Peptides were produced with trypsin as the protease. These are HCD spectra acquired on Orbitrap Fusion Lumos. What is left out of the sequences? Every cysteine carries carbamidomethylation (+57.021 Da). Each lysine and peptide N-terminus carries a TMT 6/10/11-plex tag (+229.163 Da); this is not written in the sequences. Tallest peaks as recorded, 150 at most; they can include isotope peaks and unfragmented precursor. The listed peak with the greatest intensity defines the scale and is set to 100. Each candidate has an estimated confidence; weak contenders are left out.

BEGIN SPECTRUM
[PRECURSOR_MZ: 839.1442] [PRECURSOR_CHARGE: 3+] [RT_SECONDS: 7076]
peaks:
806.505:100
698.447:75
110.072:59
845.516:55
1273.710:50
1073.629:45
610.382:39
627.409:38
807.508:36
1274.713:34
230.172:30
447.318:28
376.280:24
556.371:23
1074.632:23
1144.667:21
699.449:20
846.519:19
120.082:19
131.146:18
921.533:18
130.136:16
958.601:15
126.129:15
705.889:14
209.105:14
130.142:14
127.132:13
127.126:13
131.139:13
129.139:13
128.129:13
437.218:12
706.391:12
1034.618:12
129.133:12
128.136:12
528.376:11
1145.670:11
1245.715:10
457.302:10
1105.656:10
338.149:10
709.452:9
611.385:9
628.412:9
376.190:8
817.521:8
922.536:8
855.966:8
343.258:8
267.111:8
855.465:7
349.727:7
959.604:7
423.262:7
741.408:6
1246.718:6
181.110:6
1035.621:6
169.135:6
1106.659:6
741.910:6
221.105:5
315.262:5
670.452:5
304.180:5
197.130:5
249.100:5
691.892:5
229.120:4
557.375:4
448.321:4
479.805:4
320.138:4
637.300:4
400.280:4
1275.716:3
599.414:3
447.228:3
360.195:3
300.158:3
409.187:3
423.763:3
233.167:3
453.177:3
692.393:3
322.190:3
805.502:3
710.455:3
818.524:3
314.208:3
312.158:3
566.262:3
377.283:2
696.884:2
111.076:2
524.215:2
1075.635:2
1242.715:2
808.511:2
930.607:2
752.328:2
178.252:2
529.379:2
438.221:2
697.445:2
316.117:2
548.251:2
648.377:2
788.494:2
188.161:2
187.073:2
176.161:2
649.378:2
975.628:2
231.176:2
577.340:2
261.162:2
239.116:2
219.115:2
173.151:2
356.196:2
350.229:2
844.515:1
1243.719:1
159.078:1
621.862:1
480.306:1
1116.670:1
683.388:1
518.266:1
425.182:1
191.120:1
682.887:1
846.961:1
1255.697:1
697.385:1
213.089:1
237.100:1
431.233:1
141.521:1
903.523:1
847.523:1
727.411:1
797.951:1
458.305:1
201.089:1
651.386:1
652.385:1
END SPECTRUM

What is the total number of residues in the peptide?
The peptide is 20 residues long.

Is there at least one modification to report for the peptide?
No modifications to list.

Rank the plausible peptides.
LGGVAAFIDAEHALDPVYAK
Est. probability: 99%

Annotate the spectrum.
806.505 y5
698.447 b6
110.072 Imm-H
845.516 b7
1273.710 b11
1073.629 b9
610.382 y3
627.409 b5
807.508 y5 13C
1274.713 b11 13C
230.172 whole tag
447.318 y2
376.280 y1
556.371 b4
1074.632 b9 13C
1144.667 b10
699.449 b6 13C
846.519 b7 13C
120.082 Imm-F
131.146 reporter ion
921.533 y6
130.136 reporter ion
958.601 b8
126.129 reporter ion
705.889 b12++
209.105 internal-HA
130.142 reporter ion
127.132 reporter ion
127.126 reporter ion
131.139 reporter ion
129.139 reporter ion
128.129 reporter ion
437.218 internal-HALD
706.391 b12++ 13C
1034.618 y7
129.133 reporter ion
128.136 reporter ion
528.376 a4
1145.670 b10 13C
1245.715 a11
457.302 b3
1105.656 y8
338.149 internal-AEH
709.452 y4
611.385 y3 13C
628.412 b5 13C
376.190 internal-FID
817.521 a7
922.536 y6 13C
855.966 b15++ 13C
343.258 b1
267.111 internal-EH
855.465 b15++
959.604 b8 13C
741.408 b13++
1246.718 a11 13C
181.110 internal-HA-CO
1035.621 y7 13C
169.135 internal-PV-CO
1106.659 y8 13C
741.910 b13++ 13C
315.262 a1
670.452 a6
197.130 internal-PV
249.100 internal-EH-H2O
229.120 internal-ID
557.375 b4 13C
448.321 y2 13C
320.138 internal-AEH-H2O
400.280 b2
1275.716 b11 13C2
599.414 a5
447.228 internal-AFID
360.195 internal-PVY
300.158 internal-IDA
409.187 internal-AEHA
233.167 internal-FI-CO
453.177 internal-DAEH
322.190 internal-HAL
710.455 y4 13C
818.524 a7 13C
312.158 internal-DPV
377.283 y1 13C
696.884 b12-H2O++
111.076 Imm-H 13C
1075.635 b9 13C2
1242.715 y9
808.511 y5 13C2
930.607 a8
529.379 a4 13C
438.221 internal-HALD 13C
316.117 internal-DAE
187.073 internal-DA
231.176 whole tag 13C
261.162 internal-FI
239.116 internal-EH-CO
219.115 internal-AF
1243.719 y9 13C
159.078 internal-DA-CO
621.862 y9++
1116.670 a10
191.120 internal-AF-CO
1255.697 b11-H2O
697.385 b12-H2O++ 13C
213.089 internal-DP
431.233 internal-PVYA
903.523 y6-H2O
847.523 b7 13C2
797.951 b14++
458.305 b3 13C
201.089 internal-AE

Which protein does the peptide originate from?
Protein RecA (recA, B8G068), residues 87 to 106.